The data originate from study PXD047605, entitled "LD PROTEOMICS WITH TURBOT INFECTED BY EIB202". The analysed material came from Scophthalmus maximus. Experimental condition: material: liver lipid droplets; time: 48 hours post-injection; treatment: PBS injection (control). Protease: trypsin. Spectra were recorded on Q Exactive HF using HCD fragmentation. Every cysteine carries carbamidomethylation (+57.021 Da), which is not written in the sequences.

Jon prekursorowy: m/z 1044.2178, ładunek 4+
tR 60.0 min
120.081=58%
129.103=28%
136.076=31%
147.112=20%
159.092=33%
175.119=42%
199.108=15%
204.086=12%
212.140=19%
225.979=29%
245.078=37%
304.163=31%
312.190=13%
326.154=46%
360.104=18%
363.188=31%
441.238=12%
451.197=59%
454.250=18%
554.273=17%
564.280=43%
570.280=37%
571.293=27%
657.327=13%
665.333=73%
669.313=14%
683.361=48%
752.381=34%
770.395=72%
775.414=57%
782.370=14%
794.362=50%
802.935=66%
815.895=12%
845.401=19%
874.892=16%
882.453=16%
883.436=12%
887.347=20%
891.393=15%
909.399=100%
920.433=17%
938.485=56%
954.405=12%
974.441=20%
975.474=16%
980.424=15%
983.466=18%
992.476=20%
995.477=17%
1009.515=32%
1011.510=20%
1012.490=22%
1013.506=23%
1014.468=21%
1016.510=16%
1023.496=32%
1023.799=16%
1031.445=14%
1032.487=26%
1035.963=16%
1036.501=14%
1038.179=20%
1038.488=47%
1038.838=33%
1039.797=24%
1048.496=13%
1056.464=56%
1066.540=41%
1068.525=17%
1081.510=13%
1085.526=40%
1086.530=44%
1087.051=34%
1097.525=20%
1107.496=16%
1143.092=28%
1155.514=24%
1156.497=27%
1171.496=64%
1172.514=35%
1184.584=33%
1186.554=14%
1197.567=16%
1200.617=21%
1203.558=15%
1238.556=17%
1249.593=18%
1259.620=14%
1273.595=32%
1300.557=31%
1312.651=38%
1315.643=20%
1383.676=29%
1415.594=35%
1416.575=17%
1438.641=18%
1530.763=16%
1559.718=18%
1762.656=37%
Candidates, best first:
1. PTIEELSPAAGPVSVRPPEDEIDDDEDEDFDETLM[Oxidation]ER: secure, 99%
Share of listed intensity explained: 47%
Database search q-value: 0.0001
Identified fragments:
mz,ion
909.399,y_7
665.333,y_5
770.395,b_7
802.935,b_16^2+
1171.496,y_9
451.197,y_3
120.081,F immonium
1056.464,y_8
938.485,b_9
794.362,y_6
683.361,b_6
1086.530,b_21^2+
564.280,y_4
175.119,y_1
1066.540,b_11
245.078,int ED
570.280,b_5
752.381,b_7-H2O
1009.515,b_10
304.163,y_2
1300.557,y_10
1143.092,b_22^2+
1013.506,b_20-NH3^2+
1200.617,b_23^2+
1315.643,b_25^2+
845.401,y_7-CH4SO
1559.718,b_29^2+
360.104,int DDE
1249.593,b_24-NH3^2+
1107.496,y_9-CH4SO
891.393,y_7-H2O
199.108,b_2
312.190,b_3
441.238,b_4